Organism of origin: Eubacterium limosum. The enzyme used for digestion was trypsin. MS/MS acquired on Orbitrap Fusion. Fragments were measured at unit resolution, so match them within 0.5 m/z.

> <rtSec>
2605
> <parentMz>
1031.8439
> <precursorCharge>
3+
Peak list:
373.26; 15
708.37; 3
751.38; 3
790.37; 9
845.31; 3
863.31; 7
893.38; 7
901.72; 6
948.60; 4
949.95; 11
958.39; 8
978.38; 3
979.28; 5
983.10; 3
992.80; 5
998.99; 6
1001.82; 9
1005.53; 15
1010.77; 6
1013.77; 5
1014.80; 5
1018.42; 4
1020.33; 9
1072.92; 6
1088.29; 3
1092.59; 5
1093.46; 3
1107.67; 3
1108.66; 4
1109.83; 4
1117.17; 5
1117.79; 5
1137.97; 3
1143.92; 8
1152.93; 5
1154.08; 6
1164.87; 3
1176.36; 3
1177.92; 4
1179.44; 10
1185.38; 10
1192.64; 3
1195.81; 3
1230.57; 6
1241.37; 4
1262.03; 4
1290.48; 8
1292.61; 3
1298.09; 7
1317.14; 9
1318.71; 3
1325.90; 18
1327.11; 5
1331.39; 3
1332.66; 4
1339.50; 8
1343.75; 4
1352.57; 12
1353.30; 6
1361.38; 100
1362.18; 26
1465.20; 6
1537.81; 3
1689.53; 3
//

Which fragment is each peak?
m/z 1361.38: b27^2
m/z 1325.90: b26^2
m/z 373.26: y3
m/z 1005.53: y10
m/z 1352.57: b27-H2O^2 or b27-NH3^2
m/z 1185.38: y23^2
m/z 1179.44: y12
m/z 1001.82: b19^2
m/z 790.37: y7
m/z 1298.09: y25^2
m/z 901.72: b17^2
m/z 1117.17: b22^2
m/z 1092.59: y11
m/z 948.60: y9
m/z 1292.61: y13
m/z 1093.46: y11 13C
m/z 708.37: b7-NH3

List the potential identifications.
1. ENLAAILPALDHGLEMLLSSGSADC(cam)AAPEK (prob. 0.99)